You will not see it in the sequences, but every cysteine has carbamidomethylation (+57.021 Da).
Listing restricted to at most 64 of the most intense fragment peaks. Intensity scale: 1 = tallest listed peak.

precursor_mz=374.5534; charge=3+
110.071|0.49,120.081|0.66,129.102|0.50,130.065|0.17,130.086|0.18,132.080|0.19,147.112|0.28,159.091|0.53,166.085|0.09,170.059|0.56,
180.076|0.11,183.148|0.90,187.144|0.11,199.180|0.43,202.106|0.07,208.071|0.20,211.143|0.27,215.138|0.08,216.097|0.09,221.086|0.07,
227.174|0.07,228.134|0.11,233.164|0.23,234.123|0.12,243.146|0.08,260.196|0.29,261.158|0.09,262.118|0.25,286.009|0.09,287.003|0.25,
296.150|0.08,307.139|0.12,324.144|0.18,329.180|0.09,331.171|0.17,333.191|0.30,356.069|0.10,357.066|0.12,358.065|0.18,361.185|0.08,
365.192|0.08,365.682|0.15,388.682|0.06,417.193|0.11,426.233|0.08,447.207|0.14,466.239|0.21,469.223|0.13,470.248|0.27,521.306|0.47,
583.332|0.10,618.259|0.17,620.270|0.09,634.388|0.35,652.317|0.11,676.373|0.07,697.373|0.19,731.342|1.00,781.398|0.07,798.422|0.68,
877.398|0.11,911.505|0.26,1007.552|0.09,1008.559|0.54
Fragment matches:
147.112  y1+
333.191  y2+
470.248  y3+
583.332  y4+
697.373  y5+
798.422  y6+
911.505  y7+
1008.559  y8+
211.143  b2+
129.102  y1-H2O+
130.086  y1-NH3+
781.398  y6-NH3+
521.306  b5-H2O+
634.388  b6-H2O+
183.148  a2+
187.144  internal LT-CO
215.138  internal LT
216.097  internal TN
228.134  internal NL
296.150  internal HW-CO
324.144  internal HW
329.180  internal LTN
365.192  internal NLH
426.233  internal PLTN
466.239  internal TNLH
676.373  internal PLTNLH
110.071  imm. H
159.091  imm. W
Likeliest peptide: LPLTNLHWK
Confidence in the match: firm, 99%
Elemental formula: C54H84N14O12 | Theoretical neutral mass: 1120.6393 Da | Bond coverage: 8 of 8

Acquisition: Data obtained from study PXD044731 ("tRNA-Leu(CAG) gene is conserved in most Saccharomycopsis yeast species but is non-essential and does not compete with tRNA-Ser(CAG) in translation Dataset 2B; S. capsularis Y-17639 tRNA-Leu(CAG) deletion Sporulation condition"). The origin of the sample is Saccharomycopsis capsularis. Conditions of this sample: strain: NRRL Y-17639; genotype: tRNA-Leu(CAG) deletion; material: cells; treatment: sporulation condition; medium: YM agar; time: 24 days at 25 °C. The proteins were cleaved with trypsin. Data acquired on Q Exactive. The peak lists were processed by MaxQuant, which moves fragments of known charge to their 1+ m/z.